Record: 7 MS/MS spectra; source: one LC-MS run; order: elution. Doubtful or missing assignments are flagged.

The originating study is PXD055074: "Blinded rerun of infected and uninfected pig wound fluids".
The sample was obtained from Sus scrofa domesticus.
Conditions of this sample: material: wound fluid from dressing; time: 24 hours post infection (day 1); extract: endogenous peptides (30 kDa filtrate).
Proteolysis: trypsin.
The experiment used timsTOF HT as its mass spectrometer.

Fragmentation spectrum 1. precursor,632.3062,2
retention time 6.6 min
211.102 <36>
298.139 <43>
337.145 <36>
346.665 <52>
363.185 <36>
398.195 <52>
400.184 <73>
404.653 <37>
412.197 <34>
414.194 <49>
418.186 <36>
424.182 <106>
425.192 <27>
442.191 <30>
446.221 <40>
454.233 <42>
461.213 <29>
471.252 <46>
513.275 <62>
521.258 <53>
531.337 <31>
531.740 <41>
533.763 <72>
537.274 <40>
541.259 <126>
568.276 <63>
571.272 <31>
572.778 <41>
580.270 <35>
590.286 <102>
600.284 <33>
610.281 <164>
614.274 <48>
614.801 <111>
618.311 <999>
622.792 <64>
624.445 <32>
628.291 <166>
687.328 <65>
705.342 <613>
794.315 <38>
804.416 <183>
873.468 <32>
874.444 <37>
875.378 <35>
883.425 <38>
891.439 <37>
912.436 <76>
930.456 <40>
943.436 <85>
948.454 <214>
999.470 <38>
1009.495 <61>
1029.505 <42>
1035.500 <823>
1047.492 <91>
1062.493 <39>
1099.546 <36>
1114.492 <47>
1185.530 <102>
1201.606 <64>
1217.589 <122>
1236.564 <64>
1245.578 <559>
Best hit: EVSGSVSPGTKSE (secure)
Calculated monoisotopic mass: 1262.5990 Da
Assignments: 618.311 is y6, 1035.500 is y11, 705.342 is y7, 948.454 is y10, 804.416 is y8, 628.291 is b7-H2O, 541.259 is b6-H2O, 687.328 is y7-H2O, 521.258 is y5, 471.252 is PGTKS internal, 298.139 is b3-H2O, 1029.505 is b11, 446.221 is y9++, 930.456 is y10-H2O, 883.425 is b10-H2O, 891.439 is y9, 1099.546 is b12-NH3, 363.185 is y3, 442.191 is b5-H2O

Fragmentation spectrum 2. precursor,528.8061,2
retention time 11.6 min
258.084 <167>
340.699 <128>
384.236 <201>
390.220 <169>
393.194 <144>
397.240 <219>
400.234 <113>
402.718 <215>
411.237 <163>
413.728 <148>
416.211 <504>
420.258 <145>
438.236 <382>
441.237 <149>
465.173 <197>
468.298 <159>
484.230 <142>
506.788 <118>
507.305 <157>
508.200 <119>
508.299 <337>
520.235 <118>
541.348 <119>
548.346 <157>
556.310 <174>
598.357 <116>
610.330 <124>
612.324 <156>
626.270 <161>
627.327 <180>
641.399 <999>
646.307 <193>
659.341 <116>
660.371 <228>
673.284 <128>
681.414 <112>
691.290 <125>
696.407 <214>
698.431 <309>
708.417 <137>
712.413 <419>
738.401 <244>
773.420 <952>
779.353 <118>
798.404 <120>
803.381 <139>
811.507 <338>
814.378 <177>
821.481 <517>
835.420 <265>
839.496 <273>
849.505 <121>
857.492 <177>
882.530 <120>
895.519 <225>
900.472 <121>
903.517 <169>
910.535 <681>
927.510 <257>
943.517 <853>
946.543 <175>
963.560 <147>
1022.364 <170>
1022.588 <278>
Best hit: IGLKTQPTAQ (probable)
Calculated monoisotopic mass: 1055.5975 Da
Assignments: 641.399 is b6, 773.420 is y7, 943.517 is y9, 910.535 is b9, 821.481 is b8-H2O, 416.211 is y4, 811.507 is a8, 839.496 is b8, 420.258 is b8++

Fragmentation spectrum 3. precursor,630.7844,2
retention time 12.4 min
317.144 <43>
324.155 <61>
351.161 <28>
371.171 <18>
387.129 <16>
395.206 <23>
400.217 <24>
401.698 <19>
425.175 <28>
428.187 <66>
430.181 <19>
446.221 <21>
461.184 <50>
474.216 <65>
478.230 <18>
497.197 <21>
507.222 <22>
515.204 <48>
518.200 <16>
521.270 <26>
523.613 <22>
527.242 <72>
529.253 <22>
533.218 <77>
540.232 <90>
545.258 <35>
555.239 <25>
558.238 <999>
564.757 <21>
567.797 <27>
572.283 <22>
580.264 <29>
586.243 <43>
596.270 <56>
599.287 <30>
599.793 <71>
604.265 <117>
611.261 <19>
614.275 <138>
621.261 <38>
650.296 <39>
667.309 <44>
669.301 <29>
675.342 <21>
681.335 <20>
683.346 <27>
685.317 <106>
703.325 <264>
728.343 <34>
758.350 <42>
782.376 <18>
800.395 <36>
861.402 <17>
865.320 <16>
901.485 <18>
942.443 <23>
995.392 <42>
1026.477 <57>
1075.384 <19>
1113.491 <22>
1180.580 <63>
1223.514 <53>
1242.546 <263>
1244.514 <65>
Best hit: SAASSEVAPPETD (probable)
Calculated monoisotopic mass: 1259.5517 Da
Assignments: 558.238 is y5, 703.325 is b8, 614.275 is b7-H2O, 685.317 is b8-H2O, 540.232 is y5-H2O, 533.218 is b6, 324.155 is PPE internal, 1026.477 is b11, 461.184 is y4, 515.204 is b6-H2O, 317.144 is b4, 728.343 is y7, 611.261 is y6-H2O

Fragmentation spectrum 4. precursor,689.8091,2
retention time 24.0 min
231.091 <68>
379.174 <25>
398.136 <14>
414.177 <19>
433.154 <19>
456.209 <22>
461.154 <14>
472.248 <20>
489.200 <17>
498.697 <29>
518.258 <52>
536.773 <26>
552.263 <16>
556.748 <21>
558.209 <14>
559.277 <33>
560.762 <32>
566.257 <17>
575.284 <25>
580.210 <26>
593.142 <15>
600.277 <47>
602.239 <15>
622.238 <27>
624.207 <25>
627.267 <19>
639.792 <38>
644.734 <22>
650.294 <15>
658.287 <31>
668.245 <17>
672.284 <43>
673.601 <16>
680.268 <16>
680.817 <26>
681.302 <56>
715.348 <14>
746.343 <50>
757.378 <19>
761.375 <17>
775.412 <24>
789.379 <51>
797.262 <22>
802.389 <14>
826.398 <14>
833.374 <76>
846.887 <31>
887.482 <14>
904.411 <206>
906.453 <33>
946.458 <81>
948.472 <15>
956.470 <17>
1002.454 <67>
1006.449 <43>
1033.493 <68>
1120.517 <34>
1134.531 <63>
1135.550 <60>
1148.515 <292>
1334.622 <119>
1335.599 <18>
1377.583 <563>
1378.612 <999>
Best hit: DETSLSRDPFPD (secure)
Calculated monoisotopic mass: 1377.6048 Da
Assignments: 1378.612 is precursor, 1148.515 is b10, 946.458 is y8, 833.374 is y7, 1033.493 is y9, 1134.531 is y10, 746.343 is y6, 1120.517 is a10, 472.248 is LSRD internal, 433.154 is b4

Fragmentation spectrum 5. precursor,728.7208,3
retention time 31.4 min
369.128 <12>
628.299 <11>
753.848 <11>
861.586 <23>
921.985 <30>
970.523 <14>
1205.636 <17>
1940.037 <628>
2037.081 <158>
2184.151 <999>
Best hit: not identified

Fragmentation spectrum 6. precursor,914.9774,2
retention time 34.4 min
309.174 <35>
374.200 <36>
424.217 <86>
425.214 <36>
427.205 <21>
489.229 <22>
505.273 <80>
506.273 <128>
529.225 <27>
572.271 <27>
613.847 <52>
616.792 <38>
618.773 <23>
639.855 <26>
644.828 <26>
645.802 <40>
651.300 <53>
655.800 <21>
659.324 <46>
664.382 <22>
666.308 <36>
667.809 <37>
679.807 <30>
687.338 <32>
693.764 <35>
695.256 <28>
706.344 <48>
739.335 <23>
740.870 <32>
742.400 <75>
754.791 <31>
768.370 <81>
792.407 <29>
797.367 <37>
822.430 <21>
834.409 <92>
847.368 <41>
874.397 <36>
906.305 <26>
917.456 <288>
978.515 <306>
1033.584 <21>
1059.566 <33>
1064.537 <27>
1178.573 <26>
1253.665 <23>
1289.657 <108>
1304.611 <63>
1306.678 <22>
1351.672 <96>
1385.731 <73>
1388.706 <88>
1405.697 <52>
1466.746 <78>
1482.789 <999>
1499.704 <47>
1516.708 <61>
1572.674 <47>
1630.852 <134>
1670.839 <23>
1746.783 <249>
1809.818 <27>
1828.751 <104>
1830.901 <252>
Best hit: QAFPPPNVPGPRFPPPN (outside chance)
Assignments: 1482.789 is y14, 978.515 is y9, 834.409 is b8-NH3, 1388.706 is b13-NH3, 424.217 is y4, 505.273 is PPPNV internal, 1385.731 is y13, 427.205 is b4-NH3

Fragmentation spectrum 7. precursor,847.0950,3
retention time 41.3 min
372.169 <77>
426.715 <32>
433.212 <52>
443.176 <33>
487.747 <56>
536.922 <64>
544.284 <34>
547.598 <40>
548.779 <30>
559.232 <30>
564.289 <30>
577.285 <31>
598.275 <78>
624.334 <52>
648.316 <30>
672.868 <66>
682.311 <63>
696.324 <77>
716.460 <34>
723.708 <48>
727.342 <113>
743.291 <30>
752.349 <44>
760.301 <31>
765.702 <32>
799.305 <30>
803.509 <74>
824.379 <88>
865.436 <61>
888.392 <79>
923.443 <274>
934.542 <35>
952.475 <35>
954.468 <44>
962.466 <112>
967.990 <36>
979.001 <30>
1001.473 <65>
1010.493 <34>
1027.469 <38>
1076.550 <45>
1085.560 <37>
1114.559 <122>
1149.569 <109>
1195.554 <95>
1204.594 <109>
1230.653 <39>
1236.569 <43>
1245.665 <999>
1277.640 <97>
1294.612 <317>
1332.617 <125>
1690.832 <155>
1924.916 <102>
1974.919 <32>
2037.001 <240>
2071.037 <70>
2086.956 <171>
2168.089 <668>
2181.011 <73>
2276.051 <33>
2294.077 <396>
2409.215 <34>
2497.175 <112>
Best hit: EEIPPADLSDQVPDTESETKILL (probable)
Calculated monoisotopic mass: 2538.2589 Da
Assignments: 1245.665 is y11, 2168.089 is y20, 1294.612 is b12, 1204.594 is b22++, 1195.554 is b11, 2071.037 is y19, 672.868 is y12++, 865.436 is b8, 752.349 is b7, 952.475 is b9, 716.460 is y6, 443.176 is PDTE internal, 979.001 is y18-NH3++